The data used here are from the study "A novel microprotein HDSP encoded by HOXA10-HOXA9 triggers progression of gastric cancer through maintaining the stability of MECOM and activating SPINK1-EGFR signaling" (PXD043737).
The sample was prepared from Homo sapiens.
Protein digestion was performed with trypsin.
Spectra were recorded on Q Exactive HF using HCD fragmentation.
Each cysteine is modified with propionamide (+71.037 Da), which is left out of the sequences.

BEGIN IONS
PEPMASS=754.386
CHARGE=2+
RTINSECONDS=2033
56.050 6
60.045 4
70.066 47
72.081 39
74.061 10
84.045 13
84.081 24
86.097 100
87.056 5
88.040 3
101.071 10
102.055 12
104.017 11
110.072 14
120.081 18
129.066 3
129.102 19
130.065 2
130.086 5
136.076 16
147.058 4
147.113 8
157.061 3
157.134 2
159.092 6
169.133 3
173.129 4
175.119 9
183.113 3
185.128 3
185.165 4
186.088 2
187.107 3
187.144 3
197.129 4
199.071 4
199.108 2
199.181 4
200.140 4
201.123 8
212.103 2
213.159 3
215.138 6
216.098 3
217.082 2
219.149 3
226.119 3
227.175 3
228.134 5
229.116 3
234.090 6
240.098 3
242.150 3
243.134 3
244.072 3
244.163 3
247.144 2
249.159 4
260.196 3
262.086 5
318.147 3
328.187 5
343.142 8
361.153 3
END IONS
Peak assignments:
147.11  y1 +K
260.20  y2 +L
262.09  b2 +CS
361.15  b3 +V
129.10  y1-H2O
130.09  y1-NH3
244.07  b2-H2O
343.14  b3-H2O
147.06  a1
234.09  a2
60.05  Imm-S
72.08  Imm-V
74.06  Imm-T
84.05  Imm-E-H2O
84.08  Imm-K-NH3
86.10  Imm-L/I
87.06  Imm-N
102.06  Imm-E
Sequences that fit: {"CSVTLLNETESLK": "fairly high"}
Theoretical neutral mass: 1506.7600 Da; Explained intensity: 51%; Stretches of unproven order: C1-S2, T4-S11